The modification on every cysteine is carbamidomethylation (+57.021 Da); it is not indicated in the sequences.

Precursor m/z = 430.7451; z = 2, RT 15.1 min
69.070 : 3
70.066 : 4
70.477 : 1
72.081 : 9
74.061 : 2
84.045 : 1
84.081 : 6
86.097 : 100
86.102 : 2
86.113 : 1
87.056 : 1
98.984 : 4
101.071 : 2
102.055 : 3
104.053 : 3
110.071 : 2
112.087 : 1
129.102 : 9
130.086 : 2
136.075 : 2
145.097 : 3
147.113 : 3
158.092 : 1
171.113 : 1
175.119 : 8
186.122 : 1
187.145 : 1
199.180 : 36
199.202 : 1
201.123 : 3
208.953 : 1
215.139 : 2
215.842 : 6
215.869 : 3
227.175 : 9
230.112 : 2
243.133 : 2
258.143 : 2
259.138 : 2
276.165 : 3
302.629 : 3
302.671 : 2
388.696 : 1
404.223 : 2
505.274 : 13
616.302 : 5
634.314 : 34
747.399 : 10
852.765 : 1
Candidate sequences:
- ILETQTR (very strong, 99%)
Modified residues: none
Error: -0.8 ppm
Intensity explained: 75%
Bonds covered: 6 of 6
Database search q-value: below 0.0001
Protein match: Tubulin beta-3 chain (TUB-3, Q9NFZ5)
Residues: 330-336
Observed mass: 859.476 Da
Residues the ladder does not order: none
Annotated peaks: 175.119 y1+ | 276.165 y2+ | 404.223 y3+ | 505.274 y4+ | 634.314 y5+ | 747.399 y6+ | 227.175 b2+ | 158.092 y1-NH3+ | 259.138 y2-NH3+ | 616.302 y5-H2O+ | 199.180 a2+ | 215.139 internal LE-CO | 230.112 internal TQ | 243.133 internal LE | 74.061 imm(T) | 84.045 imm(E-H2O) | 86.097 imm(L/I) | 101.071 imm(Q) | 102.055 imm(E) | 112.087 imm(R-NH3)

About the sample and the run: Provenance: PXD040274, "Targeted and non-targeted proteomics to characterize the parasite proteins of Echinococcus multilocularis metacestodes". The specimen is from Echinococcus multilocularis. Recorded for this sample: material: metacestode vesicle tissue; method: nanoLC C18, Q Exactive, data-dependent label-free. The proteins had been digested by trypsin. Fragmentation method: HCD.